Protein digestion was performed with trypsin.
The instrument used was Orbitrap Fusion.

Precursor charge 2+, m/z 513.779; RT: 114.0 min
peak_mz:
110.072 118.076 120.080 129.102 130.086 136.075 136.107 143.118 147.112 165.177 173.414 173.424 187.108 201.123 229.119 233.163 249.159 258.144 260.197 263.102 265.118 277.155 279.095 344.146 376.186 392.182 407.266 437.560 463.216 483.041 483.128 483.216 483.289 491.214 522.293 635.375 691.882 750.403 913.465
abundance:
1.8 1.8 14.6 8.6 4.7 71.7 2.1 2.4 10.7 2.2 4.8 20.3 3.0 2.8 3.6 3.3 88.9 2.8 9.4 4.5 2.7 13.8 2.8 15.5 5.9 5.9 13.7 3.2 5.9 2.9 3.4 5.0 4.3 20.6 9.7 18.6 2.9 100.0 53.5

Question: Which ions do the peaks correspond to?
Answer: 147.112 y1; 260.197 y2; 407.266 y3; 522.293 y4; 635.375 y5; 750.403 y6; 913.465 y7; 277.155 b2; 392.182 b3; 129.102 y1-18; 130.086 y1-17; 249.159 a2; 201.123 internal DL-28; 229.119 internal DL; 263.102 internal DF; 279.095 internal YD; 344.146 internal DLD; 376.186 internal LDF; 491.214 internal DLDF; 120.080 imm F; 136.075 imm Y

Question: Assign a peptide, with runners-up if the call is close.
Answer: LYDLDFIK
Chance of being right: 99%